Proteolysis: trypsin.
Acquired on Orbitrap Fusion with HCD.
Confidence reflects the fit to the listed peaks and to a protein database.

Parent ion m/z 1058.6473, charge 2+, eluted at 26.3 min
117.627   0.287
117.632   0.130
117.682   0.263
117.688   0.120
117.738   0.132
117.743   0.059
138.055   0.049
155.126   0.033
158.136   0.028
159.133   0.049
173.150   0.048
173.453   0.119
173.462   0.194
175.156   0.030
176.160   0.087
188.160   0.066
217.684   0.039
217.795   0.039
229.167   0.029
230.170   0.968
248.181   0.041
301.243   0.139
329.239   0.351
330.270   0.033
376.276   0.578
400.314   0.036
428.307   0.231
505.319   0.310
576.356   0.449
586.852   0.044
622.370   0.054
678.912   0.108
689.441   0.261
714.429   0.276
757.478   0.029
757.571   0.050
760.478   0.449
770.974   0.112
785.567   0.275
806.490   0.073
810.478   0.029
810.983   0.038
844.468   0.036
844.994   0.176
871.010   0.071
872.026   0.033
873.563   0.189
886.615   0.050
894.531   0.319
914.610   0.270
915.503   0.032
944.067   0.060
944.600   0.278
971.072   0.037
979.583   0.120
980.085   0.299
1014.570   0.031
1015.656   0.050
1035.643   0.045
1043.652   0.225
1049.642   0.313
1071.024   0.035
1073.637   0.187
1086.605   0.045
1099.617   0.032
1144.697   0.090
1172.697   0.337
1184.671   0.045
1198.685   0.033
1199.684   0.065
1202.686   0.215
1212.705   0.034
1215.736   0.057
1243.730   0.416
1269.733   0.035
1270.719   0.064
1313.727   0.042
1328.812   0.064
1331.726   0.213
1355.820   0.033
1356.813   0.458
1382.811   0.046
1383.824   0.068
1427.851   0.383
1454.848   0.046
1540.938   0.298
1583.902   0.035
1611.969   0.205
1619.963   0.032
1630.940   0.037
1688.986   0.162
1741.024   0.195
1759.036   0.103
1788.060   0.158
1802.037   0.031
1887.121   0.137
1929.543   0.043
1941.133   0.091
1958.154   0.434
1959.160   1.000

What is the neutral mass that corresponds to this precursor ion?
2115.280 Da, where the mass equals 2 times (m/z − 1.00728).

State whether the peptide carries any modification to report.
Yes, the peptide carries a TMT 6/10/11-plex tag on the N-terminus, a TMT 6/10/11-plex tag on K3 and a TMT 6/10/11-plex tag on K13.

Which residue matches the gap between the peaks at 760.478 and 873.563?
They sit 113.085 apart, and that matches leucine or isoleucine (L/I) (residue mass 113.084).

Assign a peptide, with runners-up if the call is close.
[TMT6plex]-VVK[TMT6plex]EEEAIALAEK[TMT6plex] (prob. 0.99)

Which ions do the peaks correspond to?
ion	m/z
whole tag	230.170
a1	301.243
b1	329.239
y1	376.276
a2	400.314
b2	428.307
y2	505.319
y3	576.356
b6++	586.852
b7++	622.370
b8++	678.912
y4	689.441
b9++	714.429
a3	757.571
y5	760.478
b10++	770.974
b3	785.567
b11++	806.490
y11++	844.994
b12++	871.010
y6	873.563
a4	886.615
y12++	894.531
b4	914.610
y7	944.600
a5	1015.656
b5	1043.652
prec-H2O++	1049.642
y8	1073.637
a6	1144.697
b6	1172.697
y9-H2O	1184.671
y9	1202.686
a7	1215.736
b7	1243.730
y10-H2O	1313.727
y10	1331.726
b8	1356.813
b9	1427.851
b10	1540.938
b11	1611.969
y11	1688.986
b12	1741.024
y12	1788.060

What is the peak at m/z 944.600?
m/z 944.600 is assigned as y7, that is, the last 7 residues (AIALAEK), charge 1+.